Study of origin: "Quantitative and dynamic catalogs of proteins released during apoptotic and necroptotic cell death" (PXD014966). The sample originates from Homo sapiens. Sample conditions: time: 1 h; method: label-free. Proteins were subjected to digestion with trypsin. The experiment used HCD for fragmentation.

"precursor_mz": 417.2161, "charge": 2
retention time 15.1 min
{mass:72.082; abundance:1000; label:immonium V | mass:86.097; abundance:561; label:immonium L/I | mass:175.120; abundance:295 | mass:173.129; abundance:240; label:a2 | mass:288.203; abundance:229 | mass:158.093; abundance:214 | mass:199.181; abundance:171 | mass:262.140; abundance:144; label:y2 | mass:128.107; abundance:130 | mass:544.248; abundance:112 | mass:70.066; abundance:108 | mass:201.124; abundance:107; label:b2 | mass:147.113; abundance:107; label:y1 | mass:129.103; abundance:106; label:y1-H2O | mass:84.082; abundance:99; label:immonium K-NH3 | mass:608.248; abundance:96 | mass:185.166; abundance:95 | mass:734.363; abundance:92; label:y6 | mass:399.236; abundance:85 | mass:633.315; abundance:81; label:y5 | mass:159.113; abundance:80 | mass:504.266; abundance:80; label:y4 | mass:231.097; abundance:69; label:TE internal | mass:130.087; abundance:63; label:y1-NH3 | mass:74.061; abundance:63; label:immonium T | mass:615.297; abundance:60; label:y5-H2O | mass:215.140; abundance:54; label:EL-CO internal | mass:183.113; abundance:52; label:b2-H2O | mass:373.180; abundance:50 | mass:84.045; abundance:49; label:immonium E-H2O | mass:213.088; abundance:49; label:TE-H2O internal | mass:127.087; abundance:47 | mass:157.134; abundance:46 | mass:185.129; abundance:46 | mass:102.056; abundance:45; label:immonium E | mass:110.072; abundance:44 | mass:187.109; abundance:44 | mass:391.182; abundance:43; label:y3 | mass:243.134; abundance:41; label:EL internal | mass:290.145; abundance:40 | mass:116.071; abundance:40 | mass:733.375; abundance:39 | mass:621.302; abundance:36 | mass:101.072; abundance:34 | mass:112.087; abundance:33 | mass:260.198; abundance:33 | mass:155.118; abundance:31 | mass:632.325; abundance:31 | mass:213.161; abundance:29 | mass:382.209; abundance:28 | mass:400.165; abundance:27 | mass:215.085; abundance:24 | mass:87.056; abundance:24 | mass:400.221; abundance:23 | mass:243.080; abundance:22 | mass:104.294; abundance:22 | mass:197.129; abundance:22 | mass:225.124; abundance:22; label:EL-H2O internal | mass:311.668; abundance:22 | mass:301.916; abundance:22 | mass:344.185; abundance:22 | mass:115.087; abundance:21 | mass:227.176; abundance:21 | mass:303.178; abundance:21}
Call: VTELEDK
How sure: 0.99
Lower-ranked matches: none
Formula: C35H60N8O15
Explained intensity: 56%
Backbone bonds with an ion: 6 of 6
Source protein: Exosome complex component 10 (EXOSC10, Q01780)
Position in protein: 103-109
Protein's organism: Homo sapiens
Measured neutral mass: 832.418 Da
Residues whose order the peaks leave open: none